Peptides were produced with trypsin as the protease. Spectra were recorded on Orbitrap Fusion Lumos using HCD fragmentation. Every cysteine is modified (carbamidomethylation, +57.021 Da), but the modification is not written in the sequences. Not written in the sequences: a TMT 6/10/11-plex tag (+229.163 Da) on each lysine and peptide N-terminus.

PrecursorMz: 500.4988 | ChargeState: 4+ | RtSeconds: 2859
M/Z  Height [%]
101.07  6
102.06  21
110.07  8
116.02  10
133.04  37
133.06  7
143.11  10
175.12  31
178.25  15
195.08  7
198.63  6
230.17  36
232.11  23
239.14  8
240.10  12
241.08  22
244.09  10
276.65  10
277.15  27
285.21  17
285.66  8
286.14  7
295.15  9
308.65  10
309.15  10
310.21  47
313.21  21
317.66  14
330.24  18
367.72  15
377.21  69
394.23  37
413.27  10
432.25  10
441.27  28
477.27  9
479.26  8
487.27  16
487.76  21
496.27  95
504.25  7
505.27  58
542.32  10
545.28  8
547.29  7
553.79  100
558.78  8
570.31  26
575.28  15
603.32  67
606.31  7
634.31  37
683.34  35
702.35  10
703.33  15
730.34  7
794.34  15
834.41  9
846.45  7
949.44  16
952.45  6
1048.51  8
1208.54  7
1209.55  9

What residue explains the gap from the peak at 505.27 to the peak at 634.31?
Observed difference: 129.04. Matching residue: glutamate (E). Residue mass: 129.04.

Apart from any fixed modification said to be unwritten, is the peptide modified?
Yes. To report: oxidation on M1.

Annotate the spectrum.
101.07 (Q immonium), 102.06 (E immonium), 133.04 (C(cam) immonium), 175.12 (y1), 230.17 (whole tag), 244.09 (int(DQ)), 310.21 (y3++), 367.72 (y4++), 377.21 (b1), 432.25 (y5++), 441.27 (b2-CH4SO), 477.27 (a2), 487.27 (y6-H2O++), 487.76 (y6-NH3++), 496.27 (y6++), 505.27 (b2), 545.28 (y7-NH3++), 553.79 (y7++), 570.31 (b3-CH4SO), 603.32 (y8++), 606.31 (a3), 634.31 (b3), 683.34 (y9++), 730.34 (b4-CH4SO), 794.34 (b4), 846.45 (y5-NH3)

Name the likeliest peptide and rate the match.
M(ox)QECVDQEDSKR
Conf.: 99%